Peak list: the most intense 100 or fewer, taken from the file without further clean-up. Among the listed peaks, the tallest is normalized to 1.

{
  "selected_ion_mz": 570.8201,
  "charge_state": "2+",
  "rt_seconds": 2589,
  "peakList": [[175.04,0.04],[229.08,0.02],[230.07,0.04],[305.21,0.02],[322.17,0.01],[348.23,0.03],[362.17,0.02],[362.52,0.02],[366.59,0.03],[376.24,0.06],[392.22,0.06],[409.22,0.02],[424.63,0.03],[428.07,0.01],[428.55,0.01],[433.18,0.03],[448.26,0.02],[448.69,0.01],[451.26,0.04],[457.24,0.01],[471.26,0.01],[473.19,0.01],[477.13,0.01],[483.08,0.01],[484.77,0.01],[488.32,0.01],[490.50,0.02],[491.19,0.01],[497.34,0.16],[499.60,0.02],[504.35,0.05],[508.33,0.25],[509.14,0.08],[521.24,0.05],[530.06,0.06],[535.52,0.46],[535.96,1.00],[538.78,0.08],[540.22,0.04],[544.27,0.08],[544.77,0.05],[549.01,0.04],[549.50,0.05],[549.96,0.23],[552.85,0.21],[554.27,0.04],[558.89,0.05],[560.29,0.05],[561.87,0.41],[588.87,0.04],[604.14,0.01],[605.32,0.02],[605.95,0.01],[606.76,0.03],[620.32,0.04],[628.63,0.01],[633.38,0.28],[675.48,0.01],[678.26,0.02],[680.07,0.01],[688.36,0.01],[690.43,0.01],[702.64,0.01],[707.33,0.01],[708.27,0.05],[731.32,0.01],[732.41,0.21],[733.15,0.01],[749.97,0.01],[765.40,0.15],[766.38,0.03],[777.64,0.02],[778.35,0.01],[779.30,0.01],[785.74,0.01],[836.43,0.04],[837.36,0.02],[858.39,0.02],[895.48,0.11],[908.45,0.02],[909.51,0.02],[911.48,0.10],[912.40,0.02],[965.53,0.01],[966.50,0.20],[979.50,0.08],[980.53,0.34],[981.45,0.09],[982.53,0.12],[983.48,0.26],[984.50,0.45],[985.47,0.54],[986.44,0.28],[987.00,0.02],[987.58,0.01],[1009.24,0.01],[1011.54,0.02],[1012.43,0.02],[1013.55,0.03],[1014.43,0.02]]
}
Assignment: [+304.2071]-AGAEVYAR
Estimated confidence: firm, 99%
Modified residues: a TMTpro tag on the N-terminus | Formula: C44[13C]7H82N12[15N]2O15 | Theoretical neutral mass: 1139.6260 Da | Matched intensity: 26% | Backbone bonds with an ion: 7 of 7 | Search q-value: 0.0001 | Source protein: Enolase (eno, A0A291QCA6) | Position in protein: 183-190 | Species: Streptomyces formicae
Peak identities: 561.87 [prec-18^2]; 633.38 [b4]; 508.33 [y4]; 732.41 [b5]; 966.50 [b7]; 765.40 [y7]; 895.48 [b6]; 509.14 [y4 13C]; 392.22 [y3-17]; 376.24 [b1]; 504.35 [b3]; 175.04 [y1]; 620.32 [y5-17]; 433.18 [b2]; 766.38 [y7 13C]; 348.23 [a1]; 605.32 [a4]

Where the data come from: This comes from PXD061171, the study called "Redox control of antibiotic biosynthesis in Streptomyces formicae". Sampled organism(s): Streptomyces formicae. Sample details: material: whole-cell biomass; medium: SFM agar; time: 5 days growth. Proteolytic enzyme: trypsin. Setup: Orbitrap Eclipse, CID. Fragment m/z values are accurate only to about 0.5.